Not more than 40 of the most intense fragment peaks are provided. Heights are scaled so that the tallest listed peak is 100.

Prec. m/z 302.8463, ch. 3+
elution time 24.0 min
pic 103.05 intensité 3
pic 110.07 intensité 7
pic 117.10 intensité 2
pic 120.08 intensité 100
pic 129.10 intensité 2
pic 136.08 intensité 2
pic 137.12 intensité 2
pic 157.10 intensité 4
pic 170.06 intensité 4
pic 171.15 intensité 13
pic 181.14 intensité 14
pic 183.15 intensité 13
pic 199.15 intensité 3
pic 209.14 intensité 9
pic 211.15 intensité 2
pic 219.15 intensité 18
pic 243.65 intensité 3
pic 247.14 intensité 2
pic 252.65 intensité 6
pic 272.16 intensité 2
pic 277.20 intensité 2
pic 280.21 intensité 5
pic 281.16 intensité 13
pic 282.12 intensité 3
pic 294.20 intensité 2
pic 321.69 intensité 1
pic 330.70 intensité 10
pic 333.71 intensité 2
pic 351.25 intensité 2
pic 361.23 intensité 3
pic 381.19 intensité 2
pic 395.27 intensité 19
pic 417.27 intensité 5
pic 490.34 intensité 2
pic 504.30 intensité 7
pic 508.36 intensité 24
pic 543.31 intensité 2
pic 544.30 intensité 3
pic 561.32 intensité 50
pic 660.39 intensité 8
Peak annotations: y1 181.14, y2 280.21, y3 417.27, y3++ 209.14, y4 504.30, y4++ 252.65, y5 561.32, y5++ 281.16, y6 660.39, y6++ 330.70, b2 247.14, y4-H2O++ 243.65, y5-H2O 543.31, y5-NH3 544.30, y5-H2O++ 272.16, y6-H2O++ 321.69, a2 219.15, internal VG-CO 129.10, internal VG 157.10, internal VV-CO 171.15, internal VV 199.15, internal GSH 282.12, internal VGSH 381.19, imm. H 110.07, imm. F 120.08
Plausible peptides:
#1 FVVGSHVR(+6.02) | 0.99
Mass error: -0.9 ppm; Bonds covered: 6 of 7

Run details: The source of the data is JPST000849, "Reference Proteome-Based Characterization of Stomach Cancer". The sample comes from Homo sapiens. The sample was digested using trypsin. Acquisition: HCD on Q Exactive.